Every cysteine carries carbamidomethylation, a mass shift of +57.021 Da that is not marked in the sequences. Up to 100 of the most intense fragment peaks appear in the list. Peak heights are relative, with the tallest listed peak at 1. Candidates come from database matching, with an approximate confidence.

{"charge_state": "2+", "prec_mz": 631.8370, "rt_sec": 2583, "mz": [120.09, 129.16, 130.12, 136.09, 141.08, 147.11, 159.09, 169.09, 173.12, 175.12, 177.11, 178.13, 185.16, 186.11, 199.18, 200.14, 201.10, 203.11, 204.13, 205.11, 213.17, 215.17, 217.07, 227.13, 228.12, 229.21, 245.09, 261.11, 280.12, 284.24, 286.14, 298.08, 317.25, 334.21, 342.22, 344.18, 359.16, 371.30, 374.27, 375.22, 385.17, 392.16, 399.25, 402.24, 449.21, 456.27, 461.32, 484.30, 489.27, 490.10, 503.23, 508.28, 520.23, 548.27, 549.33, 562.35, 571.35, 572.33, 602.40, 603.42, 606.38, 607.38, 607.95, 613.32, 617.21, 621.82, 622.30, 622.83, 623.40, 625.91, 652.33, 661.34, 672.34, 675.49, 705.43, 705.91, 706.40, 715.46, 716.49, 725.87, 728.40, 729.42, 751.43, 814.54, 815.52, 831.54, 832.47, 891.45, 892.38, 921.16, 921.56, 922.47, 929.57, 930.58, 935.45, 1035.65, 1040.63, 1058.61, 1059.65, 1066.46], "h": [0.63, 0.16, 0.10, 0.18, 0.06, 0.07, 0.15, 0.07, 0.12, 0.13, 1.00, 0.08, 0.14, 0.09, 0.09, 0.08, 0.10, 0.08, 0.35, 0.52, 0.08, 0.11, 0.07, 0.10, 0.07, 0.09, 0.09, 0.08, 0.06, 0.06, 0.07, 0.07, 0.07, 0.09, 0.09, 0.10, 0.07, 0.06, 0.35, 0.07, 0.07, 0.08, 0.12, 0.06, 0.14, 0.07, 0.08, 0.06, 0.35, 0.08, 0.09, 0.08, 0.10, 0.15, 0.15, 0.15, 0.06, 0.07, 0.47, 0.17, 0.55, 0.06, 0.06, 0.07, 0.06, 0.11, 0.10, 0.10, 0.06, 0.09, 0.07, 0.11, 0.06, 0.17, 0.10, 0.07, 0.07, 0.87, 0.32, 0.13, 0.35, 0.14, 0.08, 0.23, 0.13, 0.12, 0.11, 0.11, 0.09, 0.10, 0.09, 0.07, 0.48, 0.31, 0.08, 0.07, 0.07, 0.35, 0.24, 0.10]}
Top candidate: GFEDVLLDGIGK
P(correct): 99%
Alternatives: none
PTMs: none
Chemical formula: C57H91N13O19
Precursor mass error: +3.2 ppm
Organism: Nitrosopumilus maritimus
Measured neutral mass: 1261.659 Da
Order not fixed by the main ion series: G1-F2
Peak labels: [(147.11, "y1"), (204.13, "y2"), (317.25, "y3"), (374.27, "y4"), (489.27, "y5"), (602.40, "y6"), (715.46, "y7"), (814.54, "y8"), (929.57, "y9"), (1058.61, "y10"), (205.11, "b2"), (334.21, "b3"), (449.21, "b4"), (548.27, "b5"), (661.34, "b6"), (129.16, "y1-H2O"), (1040.63, "y10-H2O"), (177.11, "a2"), (520.23, "a5"), (120.09, "F immonium"), (375.22, "y4 iso1"), (490.10, "y5 iso1"), (603.42, "y6 iso1"), (716.49, "y7 iso1"), (815.52, "y8 iso1"), (930.58, "y9 iso1")]

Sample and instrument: The sample originates from Nitrosopumilus maritimus SCM1. Recorded for this sample: strain: SCM1; material: whole cells; medium: trace metal clean medium with 1 mM ammonia. Peptides were generated by digestion with trypsin. Data were collected on Orbitrap Fusion. Expect fragment mass errors of up to 0.5 m/z.